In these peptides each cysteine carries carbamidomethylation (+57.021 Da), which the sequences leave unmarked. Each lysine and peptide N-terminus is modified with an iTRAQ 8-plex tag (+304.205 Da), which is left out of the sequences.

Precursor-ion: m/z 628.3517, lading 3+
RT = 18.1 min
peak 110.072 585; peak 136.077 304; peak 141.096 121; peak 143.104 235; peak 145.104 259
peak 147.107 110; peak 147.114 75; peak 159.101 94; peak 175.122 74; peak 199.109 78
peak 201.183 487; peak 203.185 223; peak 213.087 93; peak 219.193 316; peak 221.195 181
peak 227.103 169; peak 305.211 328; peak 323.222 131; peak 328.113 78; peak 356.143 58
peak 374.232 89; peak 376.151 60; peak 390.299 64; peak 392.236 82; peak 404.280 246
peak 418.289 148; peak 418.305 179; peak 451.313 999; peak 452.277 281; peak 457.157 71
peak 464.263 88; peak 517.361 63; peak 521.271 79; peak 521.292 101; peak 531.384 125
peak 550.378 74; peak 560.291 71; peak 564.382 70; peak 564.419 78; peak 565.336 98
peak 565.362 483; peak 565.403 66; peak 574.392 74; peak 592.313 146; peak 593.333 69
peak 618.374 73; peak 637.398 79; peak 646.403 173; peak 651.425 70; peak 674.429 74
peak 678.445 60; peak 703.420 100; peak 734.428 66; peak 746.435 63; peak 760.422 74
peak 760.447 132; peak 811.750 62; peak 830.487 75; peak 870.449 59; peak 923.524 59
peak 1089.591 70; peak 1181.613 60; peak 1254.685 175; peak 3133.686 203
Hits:
  FIHAGPYDNLK [98%]
Modified residues: only the fixed ones
Molecular formula: C74[13C]14H135N21[15N]2O22
Error: -12.2 ppm
Bonds covered: 6 of 10
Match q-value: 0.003
Source protein: CBS domain-containing protein (Ahy_A01g000941, A0A445ELY7)
Protein's organism: Arachis hypogaea
Interpreted peaks:
y1 451.313
y3 678.445
b1 452.277
b2 565.362
b5 830.487
b6^2 464.263
a3 674.429
immonium H 110.072
immonium Y 136.077
tag ion 305.211

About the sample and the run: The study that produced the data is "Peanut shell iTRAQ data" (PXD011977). Species of origin: Arachis hypogaea. Experimental condition: run type: fraction series; material: shell; extract: high-pH reversed-phase peptide fraction; itraq channels: mixed treatment conditions. The sample was digested using trypsin. Measurements were performed with TripleTOF 5600 as the instrument.